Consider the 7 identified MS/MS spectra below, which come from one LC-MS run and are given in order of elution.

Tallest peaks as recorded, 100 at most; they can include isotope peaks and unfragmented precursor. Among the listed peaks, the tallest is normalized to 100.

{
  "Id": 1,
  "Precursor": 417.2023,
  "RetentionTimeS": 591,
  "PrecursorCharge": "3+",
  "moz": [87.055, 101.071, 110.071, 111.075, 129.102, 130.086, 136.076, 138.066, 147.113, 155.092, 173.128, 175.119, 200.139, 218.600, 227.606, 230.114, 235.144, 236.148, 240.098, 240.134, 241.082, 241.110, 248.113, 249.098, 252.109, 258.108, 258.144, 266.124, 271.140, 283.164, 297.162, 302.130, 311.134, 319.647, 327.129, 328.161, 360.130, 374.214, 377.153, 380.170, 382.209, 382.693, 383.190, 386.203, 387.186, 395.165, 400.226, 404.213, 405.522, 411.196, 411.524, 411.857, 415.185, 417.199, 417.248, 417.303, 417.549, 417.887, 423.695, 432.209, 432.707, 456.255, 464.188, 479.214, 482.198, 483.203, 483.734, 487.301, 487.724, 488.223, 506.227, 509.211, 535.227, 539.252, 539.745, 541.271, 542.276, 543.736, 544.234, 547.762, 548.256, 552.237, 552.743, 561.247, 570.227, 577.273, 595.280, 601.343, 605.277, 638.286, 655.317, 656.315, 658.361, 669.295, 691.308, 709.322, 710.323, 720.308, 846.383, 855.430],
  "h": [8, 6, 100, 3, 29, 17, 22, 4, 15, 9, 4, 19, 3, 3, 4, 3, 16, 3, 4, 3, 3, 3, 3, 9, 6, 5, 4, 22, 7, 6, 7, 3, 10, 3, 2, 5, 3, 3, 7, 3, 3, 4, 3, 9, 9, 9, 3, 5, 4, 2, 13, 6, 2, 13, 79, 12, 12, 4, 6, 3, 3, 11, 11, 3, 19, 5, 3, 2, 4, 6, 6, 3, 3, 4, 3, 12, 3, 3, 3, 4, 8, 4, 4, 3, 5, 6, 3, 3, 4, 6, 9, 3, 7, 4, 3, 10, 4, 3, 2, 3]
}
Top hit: [Gln->pyro-Glu]-QETVYELQEK - probable, 90%
Modified residues: cyclisation to pyroglutamate on the N-terminus; Elemental formula: C55H84N12O21; Precursor neutral mass: 1248.585 Da; Order taken from the database: Q1-E2, T3-L7, Q8-E9
Peak identities: y(1) = 147.113; y(3) = 404.213; b(2) = 241.082; b(7) = 846.383; y(1)-H2O = 129.102; y(1)-NH3 = 130.086; y(2)-H2O = 258.144; y(3)-H2O = 386.203; y(3)-NH3 = 387.186; precursor-H2O+++ = 411.196; precursor-NH3+++ = 411.524; precursor+++ = 417.199; Q immonium = 101.071; Y immonium = 136.076; precursor-NH3+++ iso1 = 411.857

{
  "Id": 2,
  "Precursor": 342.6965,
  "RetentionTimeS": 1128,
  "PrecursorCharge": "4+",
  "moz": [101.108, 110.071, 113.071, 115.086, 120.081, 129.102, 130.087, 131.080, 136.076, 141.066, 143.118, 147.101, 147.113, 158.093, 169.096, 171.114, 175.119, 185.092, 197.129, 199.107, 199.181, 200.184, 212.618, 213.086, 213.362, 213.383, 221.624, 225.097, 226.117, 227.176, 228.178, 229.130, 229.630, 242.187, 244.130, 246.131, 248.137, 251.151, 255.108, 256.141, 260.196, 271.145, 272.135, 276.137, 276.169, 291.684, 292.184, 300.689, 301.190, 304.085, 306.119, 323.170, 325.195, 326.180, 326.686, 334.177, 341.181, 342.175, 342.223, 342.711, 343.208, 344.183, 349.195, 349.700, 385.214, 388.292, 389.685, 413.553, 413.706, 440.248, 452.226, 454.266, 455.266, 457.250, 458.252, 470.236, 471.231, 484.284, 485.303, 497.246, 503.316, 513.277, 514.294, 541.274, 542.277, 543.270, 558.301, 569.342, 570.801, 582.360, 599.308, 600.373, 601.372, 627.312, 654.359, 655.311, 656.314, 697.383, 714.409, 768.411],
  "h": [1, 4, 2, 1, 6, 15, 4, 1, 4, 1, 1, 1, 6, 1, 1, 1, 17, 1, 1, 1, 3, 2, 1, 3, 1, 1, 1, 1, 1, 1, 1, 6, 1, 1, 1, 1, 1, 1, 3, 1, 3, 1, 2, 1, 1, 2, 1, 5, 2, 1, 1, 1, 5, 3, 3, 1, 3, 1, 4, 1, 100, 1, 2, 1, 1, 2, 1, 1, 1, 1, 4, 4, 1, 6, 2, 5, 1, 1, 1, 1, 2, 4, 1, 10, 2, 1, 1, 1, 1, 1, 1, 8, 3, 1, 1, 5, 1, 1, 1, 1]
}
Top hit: IDRPTANPDKIK - secure, 99%
Modified residues: none; Elemental formula: C59H102N18O19; Precursor neutral mass: 1366.757 Da; Order taken from the database: I1-R3, P4-A6
Peak identities: y(1) = 147.113; y(2) = 260.196; y(3) = 388.292; y(4) = 503.316; y(5) = 600.373; y(5)++ = 300.689; y(6) = 714.409; b(3) = 385.214; b(6) = 654.359; b(7) = 768.411; y(1)-H2O = 129.102; y(1)-NH3 = 130.087; y(2)-H2O = 242.187; y(4)-H2O = 485.303; y(5)-H2O = 582.360; y(5)-H2O++ = 291.684; y(6)-NH3 = 697.383; y(6)-NH3++ = 349.195; int. PDK = 341.181; int. PDKI = 454.266; int. DRPT = 470.236; K immonium = 101.108; y(5)-H2O++ iso1 = 292.184; y(5)++ iso1 = 301.190; y(6)-NH3++ iso1 = 349.700; int. PDKI iso1 = 455.266; y(5) iso1 = 601.372

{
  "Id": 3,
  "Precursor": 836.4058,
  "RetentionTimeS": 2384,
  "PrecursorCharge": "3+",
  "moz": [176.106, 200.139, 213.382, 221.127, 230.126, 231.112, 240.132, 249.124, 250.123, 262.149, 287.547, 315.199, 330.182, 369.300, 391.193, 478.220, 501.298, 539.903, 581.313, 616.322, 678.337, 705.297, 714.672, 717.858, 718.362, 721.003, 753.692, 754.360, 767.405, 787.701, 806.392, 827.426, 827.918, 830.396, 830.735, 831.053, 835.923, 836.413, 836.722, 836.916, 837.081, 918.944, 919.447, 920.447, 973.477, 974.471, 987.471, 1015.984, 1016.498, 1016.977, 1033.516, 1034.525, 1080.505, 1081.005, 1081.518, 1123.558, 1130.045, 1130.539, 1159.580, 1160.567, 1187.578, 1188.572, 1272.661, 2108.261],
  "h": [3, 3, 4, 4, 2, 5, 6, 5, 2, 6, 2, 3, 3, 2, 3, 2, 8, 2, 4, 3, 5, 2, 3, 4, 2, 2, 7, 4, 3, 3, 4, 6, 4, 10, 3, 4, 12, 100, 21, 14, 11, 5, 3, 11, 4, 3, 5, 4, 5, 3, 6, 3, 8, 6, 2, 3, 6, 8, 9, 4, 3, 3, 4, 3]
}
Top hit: FTVEGHTDSVGSEKLNQSLSESR - secure, 99%
Modified residues: none; Elemental formula: C104H167N31O41; Precursor neutral mass: 2506.196 Da; Order taken from the database: F1-T2, T7-S9, G11-E13, S18-L19, S22-R23
Peak identities: y(2) = 262.149; y(3) = 391.193; y(4) = 478.220; y(6) = 678.337; y(7) = 806.392; y(8) = 920.447; y(9) = 1033.516; y(10)++ = 581.313; y(13)++ = 717.858; y(14)++ = 767.405; y(17)++ = 918.944; y(18)++ = 987.471; y(19)++ = 1015.984; y(20)++ = 1080.505; y(21)++ = 1130.045; y(21)+++ = 753.692; b(2) = 249.124; y(9)-NH3 = 1016.498; y(11)-H2O = 1272.661; b(2)-H2O = 231.112; b(3)-H2O = 330.182; b(7)-H2O = 754.360; a(2) = 221.127; precursor-H2O+++ = 830.396; y(13)++ iso1 = 718.362; precursor-H2O+++ iso1 = 830.735; y(17)++ iso1 = 919.447; y(9) iso1 = 1034.525; y(20)++ iso1 = 1081.005; y(21)++ iso1 = 1130.539

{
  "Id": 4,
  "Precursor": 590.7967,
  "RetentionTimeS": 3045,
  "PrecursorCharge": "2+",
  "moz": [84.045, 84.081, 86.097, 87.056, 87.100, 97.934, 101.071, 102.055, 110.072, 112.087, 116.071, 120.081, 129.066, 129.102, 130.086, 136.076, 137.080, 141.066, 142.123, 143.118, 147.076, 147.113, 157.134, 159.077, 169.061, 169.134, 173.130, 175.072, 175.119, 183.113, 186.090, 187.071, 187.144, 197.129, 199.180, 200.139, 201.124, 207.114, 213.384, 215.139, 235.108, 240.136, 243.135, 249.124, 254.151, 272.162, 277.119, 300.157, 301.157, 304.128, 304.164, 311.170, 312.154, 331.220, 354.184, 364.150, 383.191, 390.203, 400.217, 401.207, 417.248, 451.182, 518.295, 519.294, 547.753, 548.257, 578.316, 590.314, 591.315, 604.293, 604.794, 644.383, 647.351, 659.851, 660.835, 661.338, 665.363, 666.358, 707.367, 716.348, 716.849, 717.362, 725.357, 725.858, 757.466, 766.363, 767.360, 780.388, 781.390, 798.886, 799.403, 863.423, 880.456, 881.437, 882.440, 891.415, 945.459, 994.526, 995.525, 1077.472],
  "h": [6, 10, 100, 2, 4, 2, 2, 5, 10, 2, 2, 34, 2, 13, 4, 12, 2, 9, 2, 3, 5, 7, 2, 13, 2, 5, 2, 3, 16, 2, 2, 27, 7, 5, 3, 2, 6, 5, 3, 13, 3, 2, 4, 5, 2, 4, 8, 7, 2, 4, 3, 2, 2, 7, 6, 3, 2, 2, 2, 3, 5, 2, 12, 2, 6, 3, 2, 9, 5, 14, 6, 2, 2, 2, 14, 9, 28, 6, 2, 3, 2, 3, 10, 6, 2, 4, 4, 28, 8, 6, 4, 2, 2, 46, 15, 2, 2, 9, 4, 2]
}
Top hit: GEITDFTIER - secure, 99%
Modified residues: none; Elemental formula: C51H81N13O19; Precursor neutral mass: 1179.579 Da; Order taken from the database: G1-E2
Peak identities: y(1) = 175.119; y(2) = 304.164; y(3) = 417.248; y(4) = 518.295; y(5) = 665.363; y(6) = 780.388; y(7) = 881.437; y(8) = 994.526; b(2) = 187.071; b(3) = 300.157; b(4) = 401.207; y(3)-NH3 = 400.217; y(5)-H2O = 647.351; y(7)-H2O = 863.423; b(2)-H2O = 169.061; b(4)-H2O = 383.191; a(2) = 159.077; a(3) = 272.162; int. IT-CO = 187.144; int. IT-H2O = 197.129; int. IT = 215.139; int. EI = 243.135; int. FT = 249.124; int. TDF = 364.150; E-H2O immonium = 84.045; L/I immonium = 86.097; E immonium = 102.055; R-NH3 immonium = 112.087; F immonium = 120.081; L/I immonium iso1 = 87.100; b(3) iso1 = 301.157; y(4) iso1 = 519.294; y(6) iso1 = 781.390; y(7) iso1 = 882.440; y(8) iso1 = 995.525

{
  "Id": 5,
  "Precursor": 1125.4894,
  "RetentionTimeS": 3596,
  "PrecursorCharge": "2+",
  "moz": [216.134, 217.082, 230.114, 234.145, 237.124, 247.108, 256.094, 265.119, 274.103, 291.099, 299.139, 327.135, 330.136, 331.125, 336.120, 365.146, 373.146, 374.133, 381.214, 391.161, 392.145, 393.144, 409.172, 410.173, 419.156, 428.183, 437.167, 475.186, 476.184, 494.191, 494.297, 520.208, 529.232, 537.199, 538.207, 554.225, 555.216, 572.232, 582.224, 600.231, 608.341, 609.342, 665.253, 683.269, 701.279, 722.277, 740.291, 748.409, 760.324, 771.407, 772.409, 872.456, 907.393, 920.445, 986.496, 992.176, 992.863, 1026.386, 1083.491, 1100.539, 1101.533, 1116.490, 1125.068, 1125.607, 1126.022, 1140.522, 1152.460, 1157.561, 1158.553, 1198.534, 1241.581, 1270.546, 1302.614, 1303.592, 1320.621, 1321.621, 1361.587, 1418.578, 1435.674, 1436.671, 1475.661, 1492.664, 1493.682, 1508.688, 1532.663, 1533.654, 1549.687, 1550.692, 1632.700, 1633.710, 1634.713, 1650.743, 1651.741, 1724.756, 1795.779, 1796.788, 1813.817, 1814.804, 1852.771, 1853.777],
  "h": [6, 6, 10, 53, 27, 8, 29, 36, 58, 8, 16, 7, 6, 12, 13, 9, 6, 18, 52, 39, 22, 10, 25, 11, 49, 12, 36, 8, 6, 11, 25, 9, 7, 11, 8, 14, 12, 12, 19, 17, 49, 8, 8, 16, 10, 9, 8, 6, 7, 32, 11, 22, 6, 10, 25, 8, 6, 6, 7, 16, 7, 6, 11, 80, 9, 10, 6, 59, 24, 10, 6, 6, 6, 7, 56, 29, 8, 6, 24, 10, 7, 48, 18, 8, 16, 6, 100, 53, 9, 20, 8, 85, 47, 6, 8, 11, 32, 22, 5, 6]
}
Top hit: GDTYYTGGDYGNNTYNLFSK - secure, 99%
Modified residues: none; Elemental formula: C100H136N24O36; Precursor neutral mass: 2248.964 Da; Order taken from the database: G1-T3, G8-D9, S19-K20
Peak identities: y(2) = 234.145; y(3) = 381.214; y(4) = 494.297; y(5) = 608.341; y(6) = 771.407; y(7) = 872.456; y(8) = 986.496; y(9) = 1100.539; y(10) = 1157.561; y(11) = 1320.621; y(13) = 1492.664; y(14) = 1549.687; y(15) = 1650.743; y(16) = 1813.817; b(3) = 274.103; b(4) = 437.167; b(5) = 600.231; b(6) = 701.279; y(2)-H2O = 216.134; y(11)-H2O = 1302.614; y(11)-NH3 = 1303.592; y(14)-NH3 = 1532.663; y(15)-NH3 = 1633.710; y(16)-H2O = 1795.779; y(16)-NH3 = 1796.788; b(3)-H2O = 256.094; b(4)-H2O = 419.156; b(5)-H2O = 582.224; b(6)-H2O = 683.269; b(7)-H2O = 740.291; a(4) = 409.172; a(5) = 572.232; precursor-H2O++ = 1116.490; int. DT = 217.082; int. TY-CO = 237.124; int. TY-H2O = 247.108; int. TY = 265.119; int. YY-CO = 299.139; int. YY = 327.135; int. TGGD = 331.125; int. GDY = 336.120; int. GGDY = 393.144; int. TYY-H2O = 410.173; int. TYY = 428.183; int. TYYT = 529.232; y(5) iso1 = 609.342; y(6) iso1 = 772.409; y(9) iso1 = 1101.533; y(11) iso1 = 1321.621; y(14)-NH3 iso1 = 1533.654; y(14) iso1 = 1550.692; y(15)-NH3 iso1 = 1634.713; y(15) iso1 = 1651.741

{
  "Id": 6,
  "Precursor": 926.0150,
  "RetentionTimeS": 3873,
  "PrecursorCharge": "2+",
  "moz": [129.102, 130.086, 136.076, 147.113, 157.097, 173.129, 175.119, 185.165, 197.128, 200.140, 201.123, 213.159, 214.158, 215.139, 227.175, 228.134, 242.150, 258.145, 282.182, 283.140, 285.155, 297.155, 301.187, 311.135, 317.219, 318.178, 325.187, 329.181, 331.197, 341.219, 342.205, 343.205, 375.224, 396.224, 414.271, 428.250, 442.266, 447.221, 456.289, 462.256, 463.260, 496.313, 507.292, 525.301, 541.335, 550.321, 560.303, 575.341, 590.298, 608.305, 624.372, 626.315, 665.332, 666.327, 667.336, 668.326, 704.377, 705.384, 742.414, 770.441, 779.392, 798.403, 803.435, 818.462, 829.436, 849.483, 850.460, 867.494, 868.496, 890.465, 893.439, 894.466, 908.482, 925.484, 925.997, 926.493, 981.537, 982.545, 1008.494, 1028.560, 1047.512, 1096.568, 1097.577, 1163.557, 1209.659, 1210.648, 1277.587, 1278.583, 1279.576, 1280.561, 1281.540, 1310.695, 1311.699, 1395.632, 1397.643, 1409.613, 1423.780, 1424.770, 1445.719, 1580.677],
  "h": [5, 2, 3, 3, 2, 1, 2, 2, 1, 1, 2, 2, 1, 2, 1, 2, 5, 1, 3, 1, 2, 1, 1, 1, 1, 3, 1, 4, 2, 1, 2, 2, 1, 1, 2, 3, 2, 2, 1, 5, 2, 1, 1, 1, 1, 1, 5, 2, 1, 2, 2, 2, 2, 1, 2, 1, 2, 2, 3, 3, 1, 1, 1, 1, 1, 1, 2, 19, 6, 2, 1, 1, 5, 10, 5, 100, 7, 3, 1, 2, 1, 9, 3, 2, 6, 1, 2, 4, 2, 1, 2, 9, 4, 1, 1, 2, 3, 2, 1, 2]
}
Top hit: VSIQLTIDNPPILEGNK - secure, 99%
Modified residues: none; Elemental formula: C82H139N21O27; Precursor neutral mass: 1850.015 Da; Order taken from the database: V1-Q4, P11-I12, G15-N16
Peak identities: y(1) = 147.113; y(3) = 318.178; y(4) = 447.221; y(5) = 560.303; y(7) = 770.441; y(8) = 867.494; y(9) = 981.537; y(10) = 1096.568; y(11) = 1209.659; y(12) = 1310.695; y(13) = 1423.780; b(4) = 428.250; b(5) = 541.335; y(1)-H2O = 129.102; y(1)-NH3 = 130.086; y(8)-H2O = 849.483; y(8)-NH3 = 850.460; b(3)-H2O = 282.182; b(6)-H2O = 624.372; int. SIQ = 329.181; int. SIQL = 442.266; int. PPILE = 550.321; y(8) iso1 = 868.496; y(9) iso1 = 982.545; y(10) iso1 = 1097.577; y(12) iso1 = 1311.699

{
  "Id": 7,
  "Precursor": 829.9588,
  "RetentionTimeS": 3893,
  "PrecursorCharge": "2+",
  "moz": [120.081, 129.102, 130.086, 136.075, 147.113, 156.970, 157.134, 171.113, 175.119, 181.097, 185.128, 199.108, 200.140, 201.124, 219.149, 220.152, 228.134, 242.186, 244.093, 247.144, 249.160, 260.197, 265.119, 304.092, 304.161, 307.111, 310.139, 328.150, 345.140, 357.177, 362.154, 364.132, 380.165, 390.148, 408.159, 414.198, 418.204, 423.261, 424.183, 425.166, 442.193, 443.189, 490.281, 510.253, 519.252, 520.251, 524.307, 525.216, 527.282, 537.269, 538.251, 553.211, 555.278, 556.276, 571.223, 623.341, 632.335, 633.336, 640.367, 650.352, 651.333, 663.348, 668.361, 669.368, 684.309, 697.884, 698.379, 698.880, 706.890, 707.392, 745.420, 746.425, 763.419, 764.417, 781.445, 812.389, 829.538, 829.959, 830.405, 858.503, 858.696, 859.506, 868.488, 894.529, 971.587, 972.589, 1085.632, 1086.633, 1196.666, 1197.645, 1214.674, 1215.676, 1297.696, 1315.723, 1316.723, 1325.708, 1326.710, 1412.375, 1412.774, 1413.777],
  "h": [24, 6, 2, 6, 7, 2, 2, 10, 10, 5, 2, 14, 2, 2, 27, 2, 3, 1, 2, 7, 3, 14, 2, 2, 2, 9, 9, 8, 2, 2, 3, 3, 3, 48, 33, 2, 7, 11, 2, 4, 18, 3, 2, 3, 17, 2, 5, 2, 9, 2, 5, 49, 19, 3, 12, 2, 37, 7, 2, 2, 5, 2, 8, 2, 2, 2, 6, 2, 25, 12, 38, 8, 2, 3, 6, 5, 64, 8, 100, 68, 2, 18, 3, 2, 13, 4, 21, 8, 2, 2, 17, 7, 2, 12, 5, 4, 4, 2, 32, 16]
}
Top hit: FVPTENILILTNER - secure, 99%
Modified residues: none; Elemental formula: C75H123N19O23; Precursor neutral mass: 1657.903 Da; Order taken from the database: F1-V2
Peak identities: y(1) = 175.119; y(2) = 304.161; y(3) = 418.204; y(4) = 519.252; y(5) = 632.335; y(6) = 745.420; y(7) = 858.503; y(8) = 971.587; y(9) = 1085.632; y(10) = 1214.674; y(11) = 1315.723; y(12) = 1412.774; y(12)++ = 706.890; b(2) = 247.144; y(10)-H2O = 1196.666; y(10)-NH3 = 1197.645; y(12)-H2O++ = 697.884; y(12)-NH3++ = 698.379; a(2) = 219.149; precursor++ = 829.959; int. PT-CO = 171.113; int. PT-H2O = 181.097; int. PT = 199.108; int. NI-CO = 200.140; int. NI = 228.134; int. EN = 244.093; int. PTE-H2O = 310.139; int. PTE = 328.150; int. TEN = 345.140; int. ENI = 357.177; int. PTEN = 442.193; int. PTENI = 555.278; int. PTENIL = 668.361; F immonium = 120.081; a(2) iso1 = 220.152; y(4) iso1 = 520.251; int. PTENI iso1 = 556.276; y(5) iso1 = 633.336; int. PTENIL iso1 = 669.368; y(12)-NH3++ iso1 = 698.880; y(12)++ iso1 = 707.392; y(6) iso1 = 746.425; y(7) iso1 = 859.506; y(8) iso1 = 972.589; y(9) iso1 = 1086.633; y(10) iso1 = 1215.676; y(11) iso1 = 1316.723; y(12) iso1 = 1413.777

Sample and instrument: The sample was sourced from Maribacter sp. MAR_2009_72. The study asks how particle-associated Maribacter strains degrade laminarin without a canonical polysaccharide utilization locus. Maribacter sp. MAR_2009_72 was grown on limiting casamino acids alone or with added laminarin, glucose or galactose, in triplicate cultures, and whole-cell proteomes were compared. The sample: strain: MAR_2009_72 (DSM 29384); material: cells; medium: HaHa_100V with 0.3 g/L casamino acids; treatment: galactose; dose: 2 g/L; time: harvest at OD600 0.25. Enzyme used for proteolysis: trypsin. Acquisition: HCD on Q Exactive HF.